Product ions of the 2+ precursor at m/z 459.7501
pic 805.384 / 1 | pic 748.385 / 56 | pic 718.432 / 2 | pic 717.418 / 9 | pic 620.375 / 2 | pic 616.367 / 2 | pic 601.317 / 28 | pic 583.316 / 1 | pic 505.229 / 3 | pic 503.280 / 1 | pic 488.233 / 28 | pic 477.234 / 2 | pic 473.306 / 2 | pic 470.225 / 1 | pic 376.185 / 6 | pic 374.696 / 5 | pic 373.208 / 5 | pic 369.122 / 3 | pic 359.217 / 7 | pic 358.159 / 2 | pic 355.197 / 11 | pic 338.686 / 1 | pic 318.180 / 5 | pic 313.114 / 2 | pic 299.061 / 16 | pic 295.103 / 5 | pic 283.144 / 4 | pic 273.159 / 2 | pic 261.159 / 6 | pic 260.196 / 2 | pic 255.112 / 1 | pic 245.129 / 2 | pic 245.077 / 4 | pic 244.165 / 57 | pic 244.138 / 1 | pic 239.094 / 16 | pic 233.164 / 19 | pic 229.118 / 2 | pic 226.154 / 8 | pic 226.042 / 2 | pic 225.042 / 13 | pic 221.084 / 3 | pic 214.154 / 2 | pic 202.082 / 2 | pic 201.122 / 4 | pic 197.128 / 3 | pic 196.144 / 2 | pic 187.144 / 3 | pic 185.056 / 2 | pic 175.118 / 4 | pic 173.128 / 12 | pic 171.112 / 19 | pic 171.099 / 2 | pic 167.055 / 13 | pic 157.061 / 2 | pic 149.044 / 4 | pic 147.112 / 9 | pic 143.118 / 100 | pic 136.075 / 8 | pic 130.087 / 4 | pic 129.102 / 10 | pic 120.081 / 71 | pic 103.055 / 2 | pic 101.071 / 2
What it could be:
1) GIFLDEPK (prob. 0.99)
Chemical formula: C43H67N9O13 | Precursor error: -0.2 ppm | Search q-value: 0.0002 | Protein: NADH-ubiquinone oxidoreductase 21kDa subunit N-terminal domain-containing protein (MARPO_0008s0024, A0A2R6XMI3) | Protein positions: 2-9 | Organism: Marchantia polymorpha | Neutral mass: 917.486 Da | Residues whose order the peaks leave open: G1-I2
Peak assignments: F immonium (120.081), y1-H2O (129.102), y1-NH3 (130.087), a2 (143.118), y1 (147.112), b2 (171.112), LD-CO internal (201.122), y2-H2O (226.154), LD internal (229.118), IF-CO internal (233.164), y2 (244.165), DE internal (245.077), IF internal (261.159), b3 (318.180), y3-H2O (355.197), LDE internal (358.159), y3 (373.208), y6++ (374.696), FLD internal (376.185), y4-H2O (470.225), y4 (488.233), FLDE internal (505.229), y5 (601.317), y6 (748.385)

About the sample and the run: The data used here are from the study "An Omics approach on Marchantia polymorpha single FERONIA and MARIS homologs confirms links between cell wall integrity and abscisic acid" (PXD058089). Biological source: Marchantia polymorpha. Sample details: run type: fraction series; material: thallus with rhizoids; pooled conditions: Tak-1, Tak-2, Mpfer-1, Mpmri-1; extract: strong cation exchange fractionation; fraction: SCX fraction 7. Peptides were generated by digestion with trypsin. MS2 spectra: HCD, acquired on Q Exactive Plus.